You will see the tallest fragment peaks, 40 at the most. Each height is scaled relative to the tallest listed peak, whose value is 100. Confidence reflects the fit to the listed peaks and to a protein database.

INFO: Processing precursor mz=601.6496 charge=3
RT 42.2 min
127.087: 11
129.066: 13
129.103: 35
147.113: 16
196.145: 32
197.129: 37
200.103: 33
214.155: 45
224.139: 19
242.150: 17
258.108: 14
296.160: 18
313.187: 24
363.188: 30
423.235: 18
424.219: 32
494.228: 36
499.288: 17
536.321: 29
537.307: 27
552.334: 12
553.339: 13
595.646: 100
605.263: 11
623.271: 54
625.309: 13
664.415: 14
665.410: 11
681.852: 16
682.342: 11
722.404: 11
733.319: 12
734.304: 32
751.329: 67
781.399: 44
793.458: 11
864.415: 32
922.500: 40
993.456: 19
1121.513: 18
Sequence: QIAQLKQELQEMSEK (99%)
Modifications: none
Mass error: +1.4 ppm
From protein: Chondroitin sulfate N-acetylgalactosaminyltransferase 2 (CSGALNACT2, Q8N6G5)
Precursor neutral mass: 1801.927 Da
Peak identities: 147.113 is y1+, 363.188 is y3+, 494.228 is y4+, 623.271 is y5+, 751.329 is y6+, 864.415 is y7+, 993.456 is y8+, 1121.513 is y9+, 625.309 is y10++, 681.852 is y11++, 781.399 is y13++, 242.150 is b2+, 313.187 is b3+, 129.103 is y1-H2O+, 605.263 is y5-H2O+, 733.319 is y6-H2O+, 734.304 is y6-NH3+, 224.139 is b2-H2O+, 296.160 is b3-NH3+, 423.235 is b4-H2O+, 424.219 is b4-NH3+, 536.321 is b5-H2O+, 537.307 is b5-NH3+, 664.415 is b6-H2O+, 793.458 is b7-NH3+, 922.500 is b8-NH3+, 214.155 is a2+, 595.646 is parent-H2O+++, 200.103 is internal-AQ, 258.108 is internal-QE, 499.288 is internal-LKQE

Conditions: The sample was obtained from Homo sapiens. The peptides result from digestion with trypsin. MS2 fragmentation method: HCD.